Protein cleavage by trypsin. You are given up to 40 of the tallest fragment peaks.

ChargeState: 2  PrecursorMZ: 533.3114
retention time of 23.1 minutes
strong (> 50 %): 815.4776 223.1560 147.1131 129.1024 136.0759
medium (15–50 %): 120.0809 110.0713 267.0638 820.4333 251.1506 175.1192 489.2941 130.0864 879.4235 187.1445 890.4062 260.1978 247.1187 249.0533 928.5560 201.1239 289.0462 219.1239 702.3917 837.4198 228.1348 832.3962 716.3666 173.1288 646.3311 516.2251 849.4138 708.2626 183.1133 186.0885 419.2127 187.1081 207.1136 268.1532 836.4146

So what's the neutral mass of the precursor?
The neutral mass is 1064.608 Da, from (m/z − 1.00728) × 2.

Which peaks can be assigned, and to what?
- 175.1192: y(1)
- 702.3917: y(6)
- 815.4776: y(7)
- 928.5560: y(8)
- 251.1506: b(2)
- 223.1560: a(2)
- 110.0713: imm H

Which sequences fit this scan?
HILSAQQLR
Certainty: very strong, 98%
Lower-ranked matches: none found

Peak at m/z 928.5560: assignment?
m/z 928.5560 is labelled y(8), which refers to the last 8 residues (ILSAQQLR), charge 1+.

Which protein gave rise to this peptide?
diacylglycerol cholinephosphotransferase (bbc-RB, U3GRY8), residues 32 to 40 (not unique: other genes encoding it, 2).